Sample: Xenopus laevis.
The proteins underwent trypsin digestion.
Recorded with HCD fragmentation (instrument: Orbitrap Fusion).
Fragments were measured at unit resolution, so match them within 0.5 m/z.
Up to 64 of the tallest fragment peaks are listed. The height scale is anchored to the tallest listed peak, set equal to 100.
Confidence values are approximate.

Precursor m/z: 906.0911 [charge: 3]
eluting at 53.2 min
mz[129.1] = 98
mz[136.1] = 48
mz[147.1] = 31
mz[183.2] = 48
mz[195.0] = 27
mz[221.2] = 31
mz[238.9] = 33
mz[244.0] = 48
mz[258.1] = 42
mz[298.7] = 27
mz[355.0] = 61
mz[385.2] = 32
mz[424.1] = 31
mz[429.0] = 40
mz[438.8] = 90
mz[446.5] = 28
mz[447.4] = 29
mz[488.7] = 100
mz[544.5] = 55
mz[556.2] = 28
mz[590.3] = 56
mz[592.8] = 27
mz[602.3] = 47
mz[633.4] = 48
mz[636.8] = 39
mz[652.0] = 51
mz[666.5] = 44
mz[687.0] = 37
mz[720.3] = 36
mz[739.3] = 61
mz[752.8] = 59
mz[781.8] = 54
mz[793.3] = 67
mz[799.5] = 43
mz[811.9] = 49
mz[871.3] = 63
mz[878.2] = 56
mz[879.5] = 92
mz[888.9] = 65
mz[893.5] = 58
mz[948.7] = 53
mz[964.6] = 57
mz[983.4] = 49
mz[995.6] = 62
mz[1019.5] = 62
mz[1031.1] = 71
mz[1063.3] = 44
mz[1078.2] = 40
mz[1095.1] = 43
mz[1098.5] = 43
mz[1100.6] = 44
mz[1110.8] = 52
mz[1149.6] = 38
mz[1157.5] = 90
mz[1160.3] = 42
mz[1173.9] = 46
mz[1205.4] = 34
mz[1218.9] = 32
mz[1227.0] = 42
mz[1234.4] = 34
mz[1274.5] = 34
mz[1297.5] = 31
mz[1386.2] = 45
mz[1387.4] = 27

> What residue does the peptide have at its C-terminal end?
The residue is arginine (R).

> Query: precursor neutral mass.
The m/z less the proton mass (1.00728), all multiplied by 3, is 2715.251 Da.

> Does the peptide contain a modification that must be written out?
None to report.

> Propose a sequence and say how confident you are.
RVEPQEHVIDQGDDGDNFYVIDR
Conf.: highly likely

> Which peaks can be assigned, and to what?
a1 at 129.1, b7++ at 438.8, b20++ at 1157.5, y15++ at 871.3, b6 or b19+++ at 739.3, b13++ at 752.8, imm(Y) at 136.1, b10++ at 602.3, b11++ at 666.5, y9 at 1098.5, b3 at 385.2

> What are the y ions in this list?
y9 and y15.

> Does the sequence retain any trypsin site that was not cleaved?
Uncut after R1; total 1.

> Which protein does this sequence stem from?
cAMP-dependent protein kinase type II-alpha regulatory subunit (XELAEV_18025923mg, A0A974D396), residues 161 to 183.